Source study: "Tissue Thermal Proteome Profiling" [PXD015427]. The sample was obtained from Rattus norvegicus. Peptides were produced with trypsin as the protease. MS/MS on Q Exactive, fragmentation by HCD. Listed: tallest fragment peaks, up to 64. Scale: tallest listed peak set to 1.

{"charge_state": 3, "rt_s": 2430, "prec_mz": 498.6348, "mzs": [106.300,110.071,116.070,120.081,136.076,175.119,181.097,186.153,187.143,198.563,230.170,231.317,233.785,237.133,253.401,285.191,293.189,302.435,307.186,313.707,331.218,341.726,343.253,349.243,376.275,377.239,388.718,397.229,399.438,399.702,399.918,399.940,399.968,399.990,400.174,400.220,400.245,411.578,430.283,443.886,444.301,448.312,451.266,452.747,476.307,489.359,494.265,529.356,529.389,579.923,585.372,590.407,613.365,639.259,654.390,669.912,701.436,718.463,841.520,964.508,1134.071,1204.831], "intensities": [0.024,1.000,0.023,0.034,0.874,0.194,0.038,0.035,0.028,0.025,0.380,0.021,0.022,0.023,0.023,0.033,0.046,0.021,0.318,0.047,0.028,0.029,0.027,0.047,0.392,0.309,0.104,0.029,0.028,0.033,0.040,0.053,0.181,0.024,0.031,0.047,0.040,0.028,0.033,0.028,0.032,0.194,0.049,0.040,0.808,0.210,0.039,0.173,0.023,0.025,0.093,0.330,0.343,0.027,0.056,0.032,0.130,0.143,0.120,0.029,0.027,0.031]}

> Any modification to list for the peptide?
Yes. Present: a TMT 6/10/11-plex tag on the N-terminus and a TMT 6/10/11-plex tag on K8.

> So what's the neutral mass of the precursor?
(m/z − 1.00728) × 3 = 1492.883 Da.

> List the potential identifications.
{"(tmt)-FVHYQTLK(tmt)": "99%"}

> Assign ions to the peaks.
110.071 -> imm H | 136.076 -> imm Y | 476.307 -> b2+ | 376.275 -> y1+ | 230.170 -> whole tag | 613.365 -> b3+ | 590.407 -> y3+ | 307.186 -> b3++ | 377.239 -> b1+ | 489.359 -> y2+ | 448.312 -> a2+ | 718.463 -> y4+ | 701.436 -> y4-NH3+ | 388.718 -> b4++ | 585.372 -> a3+ | 349.243 -> a1+ | 452.747 -> b5++ | 494.265 -> b6-H2O++ | 120.081 -> imm F | 237.133 -> int. VH

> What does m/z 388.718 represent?
The signal at m/z 388.718 is annotated b4++: the first 4 residues (FVHY), charge 2+.

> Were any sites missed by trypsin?
No.